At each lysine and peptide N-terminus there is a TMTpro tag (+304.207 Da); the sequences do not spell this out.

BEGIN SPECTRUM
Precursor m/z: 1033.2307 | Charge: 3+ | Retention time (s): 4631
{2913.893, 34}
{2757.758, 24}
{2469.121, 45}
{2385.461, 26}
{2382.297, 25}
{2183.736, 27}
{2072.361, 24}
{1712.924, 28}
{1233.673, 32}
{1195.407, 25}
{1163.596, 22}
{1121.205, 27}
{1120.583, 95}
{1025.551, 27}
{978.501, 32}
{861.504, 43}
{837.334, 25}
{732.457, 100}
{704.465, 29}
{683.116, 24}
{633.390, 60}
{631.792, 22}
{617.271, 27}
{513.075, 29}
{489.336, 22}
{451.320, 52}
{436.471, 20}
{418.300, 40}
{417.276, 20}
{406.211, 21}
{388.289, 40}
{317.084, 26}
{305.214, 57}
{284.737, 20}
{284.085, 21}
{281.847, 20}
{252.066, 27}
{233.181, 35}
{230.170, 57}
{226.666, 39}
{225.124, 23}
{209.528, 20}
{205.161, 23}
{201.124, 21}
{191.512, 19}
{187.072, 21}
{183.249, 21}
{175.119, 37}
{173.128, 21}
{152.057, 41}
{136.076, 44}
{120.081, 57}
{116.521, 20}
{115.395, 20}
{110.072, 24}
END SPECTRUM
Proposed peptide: LASGVEGSDIPDDGKLIGFAQLSIS, probability 0.90
Modified residues: only the fixed ones | Molecular formula: C125[13C]14H227N29[15N]4O45 | Monoisotopic mass: 3096.6840 Da | Precursor error: -4.4 ppm | Matched intensity: 33% | Cleavages seen: 8 of 24 | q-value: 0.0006 | Source protein: Serine/threonine-protein kinase OSR1 (OXSR1, O95747) | Precursor neutral mass: 3096.670 Da
Fragment assignments: 732.457 [b5], 1120.583 [b9], 633.390 [b4], 120.081 [immonium F], 305.214 [whole tag], 861.504 [b6], 418.300 [b1], 1233.673 [b10], 704.465 [a5], 1025.551 [b15++], 489.336 [b2], 201.124 [y2-H2O]

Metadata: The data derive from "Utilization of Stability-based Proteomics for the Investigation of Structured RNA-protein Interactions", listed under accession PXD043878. The sample originates from Homo sapiens. The sample: strain: LNCaP; material: nuclear lysate. For digestion, trypsin was used. The instrument was Orbitrap Exploris 480, and the fragmentation method was HCD.